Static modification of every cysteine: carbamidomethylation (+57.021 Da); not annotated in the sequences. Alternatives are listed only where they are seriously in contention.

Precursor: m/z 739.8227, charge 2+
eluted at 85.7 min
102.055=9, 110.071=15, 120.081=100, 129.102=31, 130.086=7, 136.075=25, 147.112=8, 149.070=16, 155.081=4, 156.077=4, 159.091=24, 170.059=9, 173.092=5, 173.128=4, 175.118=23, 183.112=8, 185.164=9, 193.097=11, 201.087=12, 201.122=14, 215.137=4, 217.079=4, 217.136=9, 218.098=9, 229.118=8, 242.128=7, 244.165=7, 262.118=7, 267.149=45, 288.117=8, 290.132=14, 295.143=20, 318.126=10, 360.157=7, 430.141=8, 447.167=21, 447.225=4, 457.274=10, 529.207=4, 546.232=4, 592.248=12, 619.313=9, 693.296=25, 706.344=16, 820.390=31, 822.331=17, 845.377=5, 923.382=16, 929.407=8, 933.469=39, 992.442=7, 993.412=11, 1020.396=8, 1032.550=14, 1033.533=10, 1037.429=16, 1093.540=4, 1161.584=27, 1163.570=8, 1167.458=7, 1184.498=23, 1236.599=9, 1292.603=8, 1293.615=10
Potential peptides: {"FFFNTETGACER": "firm"}
Theoretical neutral mass: 1477.6296 Da
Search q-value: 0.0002
Order not shown by the fragments: G8-E11
Fragment assignments: [(175.118, "y1"), (592.248, "y5"), (693.296, "y6"), (822.331, "y7"), (923.382, "y8"), (1037.429, "y9"), (1184.498, "y10"), (295.143, "b2"), (447.167, "y3-NH3"), (1020.396, "y9-NH3"), (267.149, "a2"), (288.117, "int(ETG)"), (102.055, "immonium E"), (120.081, "immonium F")]
Looks chimeric with: WMEVINSATNSAR, 2+, precursor 739.85. Ions: b2 318.126, b4 546.232, y6 619.313, y7 706.344, y8 820.390, y9 933.469, y11 1161.584

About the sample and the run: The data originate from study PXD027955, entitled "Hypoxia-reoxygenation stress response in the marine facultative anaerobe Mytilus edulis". organism=Mytilus edulis. The digest was prepared with trypsin. Instrument = Q Exactive.